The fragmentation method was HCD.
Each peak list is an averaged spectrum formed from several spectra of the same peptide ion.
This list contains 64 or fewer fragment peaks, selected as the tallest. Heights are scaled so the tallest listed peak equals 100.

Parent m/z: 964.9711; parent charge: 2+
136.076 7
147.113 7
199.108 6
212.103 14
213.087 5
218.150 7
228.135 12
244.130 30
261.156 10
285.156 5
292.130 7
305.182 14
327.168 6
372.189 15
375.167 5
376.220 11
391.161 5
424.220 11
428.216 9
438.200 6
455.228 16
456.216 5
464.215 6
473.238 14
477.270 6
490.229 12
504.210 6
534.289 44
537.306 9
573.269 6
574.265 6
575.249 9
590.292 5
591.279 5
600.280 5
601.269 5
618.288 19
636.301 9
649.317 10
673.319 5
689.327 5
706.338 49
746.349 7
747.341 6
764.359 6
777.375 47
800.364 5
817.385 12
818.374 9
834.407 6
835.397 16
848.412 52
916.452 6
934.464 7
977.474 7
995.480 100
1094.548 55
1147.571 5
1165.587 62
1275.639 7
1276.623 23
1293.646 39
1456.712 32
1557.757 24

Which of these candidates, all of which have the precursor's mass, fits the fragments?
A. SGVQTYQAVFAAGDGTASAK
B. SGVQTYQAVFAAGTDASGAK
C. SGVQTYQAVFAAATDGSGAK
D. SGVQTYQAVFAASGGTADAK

Pick A, SGVQTYQAVFAAGDGTASAK.

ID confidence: 99%
Fragment ions:
| m/z | ion |
|---|---|
| 136.076 | imm. Y |
| 147.113 | y1 |
| 218.150 | y2 |
| 228.135 | int VQ |
| 244.130 | b3 |
| 285.156 | int GVQ |
| 292.130 | int YQ |
| 305.182 | y3 |
| 372.189 | b4 |
| 376.220 | y4 |
| 455.228 | b5-H2O |
| 464.215 | int TYQA |
| 473.238 | b5 |
| 477.270 | y5 |
| 534.289 | y6 |
| 618.288 | b6-H2O |
| 636.301 | b6 |
| 649.317 | y7 |
| 706.338 | y8 |
| 746.349 | b7-H2O |
| 747.341 | b7-H2O isotope |
| 764.359 | b7 |
| 777.375 | y9 |
| 817.385 | b8-H2O |
| 818.374 | b8-NH3 |
| 834.407 | y17-H2O++ |
| 835.397 | b8 |
| 848.412 | y10 |
| 916.452 | b9-H2O |
| 934.464 | b9 |
| 977.474 | y11-H2O |
| 995.480 | y11 |
| 1094.548 | y12 |
| 1147.571 | y13-H2O |
| 1165.587 | y13 |
| 1275.639 | y14-H2O |
| 1276.623 | y14-NH3 |
| 1293.646 | y14 |
| 1456.712 | y15 |
| 1557.757 | y16 |